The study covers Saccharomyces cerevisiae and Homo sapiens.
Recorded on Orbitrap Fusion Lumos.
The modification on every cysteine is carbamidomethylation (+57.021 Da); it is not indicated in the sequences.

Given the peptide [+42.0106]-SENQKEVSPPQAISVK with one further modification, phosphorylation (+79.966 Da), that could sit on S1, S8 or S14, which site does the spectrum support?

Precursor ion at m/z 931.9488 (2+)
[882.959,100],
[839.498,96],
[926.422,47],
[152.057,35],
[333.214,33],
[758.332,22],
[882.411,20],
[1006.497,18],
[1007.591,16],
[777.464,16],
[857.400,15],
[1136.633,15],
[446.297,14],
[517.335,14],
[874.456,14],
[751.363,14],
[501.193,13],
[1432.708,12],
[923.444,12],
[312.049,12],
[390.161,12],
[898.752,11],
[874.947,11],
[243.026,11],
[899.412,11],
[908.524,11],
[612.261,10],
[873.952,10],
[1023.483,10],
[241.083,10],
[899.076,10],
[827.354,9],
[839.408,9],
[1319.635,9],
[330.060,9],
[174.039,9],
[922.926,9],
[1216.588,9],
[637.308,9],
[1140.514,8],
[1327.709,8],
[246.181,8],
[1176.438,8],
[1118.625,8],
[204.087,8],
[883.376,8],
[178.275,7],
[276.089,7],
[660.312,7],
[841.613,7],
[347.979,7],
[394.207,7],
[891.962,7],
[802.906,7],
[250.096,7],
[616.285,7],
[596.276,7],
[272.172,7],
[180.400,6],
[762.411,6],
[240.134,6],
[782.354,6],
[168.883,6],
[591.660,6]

S8 accounts for y3 at 333.214, y4 at 446.297 and y8 at 839.498, which S14 cannot do. S8 fits b6 at 758.332, b7 at 857.400 and y9 at 1006.497; the alternative, S1, fails to. The position is S8, as in [+42.0106]-SENQKEVS[+79.9663]PPQAISVK.

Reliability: almost certain
Ion assignments:
m/z 882.959: precursor-H3PO4^2
m/z 839.498: y8
m/z 926.422: b8-H3PO4
m/z 333.214: y3
m/z 758.332: b6
m/z 1006.497: y9
m/z 1007.591: y10-H3PO4
m/z 857.400: b7
m/z 1136.633: y11-H3PO4
m/z 446.297: y4
m/z 517.335: y5
m/z 501.193: b4
m/z 1432.708: b13-H3PO4
m/z 923.444: precursor-NH3^2
m/z 908.524: y9-H3PO4
m/z 612.261: b5-NH3
m/z 1023.483: b9-H3PO4
m/z 241.083: b2-H2O
m/z 1216.588: y11-H2O
m/z 246.181: y2
m/z 660.312: b12-H3PO4^2
m/z 394.207: PPQA internal
m/z 802.906: y14^2